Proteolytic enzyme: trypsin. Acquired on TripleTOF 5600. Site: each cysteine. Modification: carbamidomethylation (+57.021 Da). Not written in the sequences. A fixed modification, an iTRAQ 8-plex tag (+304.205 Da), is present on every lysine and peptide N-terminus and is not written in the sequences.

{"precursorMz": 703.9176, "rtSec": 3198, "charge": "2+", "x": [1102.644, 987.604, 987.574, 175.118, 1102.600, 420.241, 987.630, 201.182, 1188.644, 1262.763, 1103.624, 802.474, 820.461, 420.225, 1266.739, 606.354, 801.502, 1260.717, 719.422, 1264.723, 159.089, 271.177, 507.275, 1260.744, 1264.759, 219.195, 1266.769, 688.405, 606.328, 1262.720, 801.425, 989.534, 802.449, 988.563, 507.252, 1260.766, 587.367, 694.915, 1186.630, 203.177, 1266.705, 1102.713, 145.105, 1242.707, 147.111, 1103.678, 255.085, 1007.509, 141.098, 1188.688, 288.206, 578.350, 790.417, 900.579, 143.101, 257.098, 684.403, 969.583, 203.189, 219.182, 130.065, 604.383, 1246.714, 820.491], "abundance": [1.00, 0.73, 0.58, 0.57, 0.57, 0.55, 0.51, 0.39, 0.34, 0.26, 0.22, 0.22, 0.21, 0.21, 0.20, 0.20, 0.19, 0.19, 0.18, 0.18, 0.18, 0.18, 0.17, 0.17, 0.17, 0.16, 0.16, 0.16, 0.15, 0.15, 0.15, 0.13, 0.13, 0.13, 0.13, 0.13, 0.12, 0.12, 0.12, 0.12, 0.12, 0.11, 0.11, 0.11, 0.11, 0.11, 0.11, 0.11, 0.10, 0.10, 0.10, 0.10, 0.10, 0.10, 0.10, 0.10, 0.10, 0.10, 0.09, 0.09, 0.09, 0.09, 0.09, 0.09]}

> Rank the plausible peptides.
DSVLTWLLR
Probability: 0.99

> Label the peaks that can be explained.
175.118 -> y1, 288.206 -> y2, 587.367 -> y4, 688.405 -> y5, 801.502 -> y6, 900.579 -> y7, 987.604 -> y8, 420.241 -> b1, 507.275 -> b2, 719.422 -> b4, 820.461 -> b5, 271.177 -> y2-NH3, 969.583 -> y8-H2O, 802.449 -> b5-H2O, 578.350 -> a3, 694.915 -> parent-H2O++, 159.089 -> imm W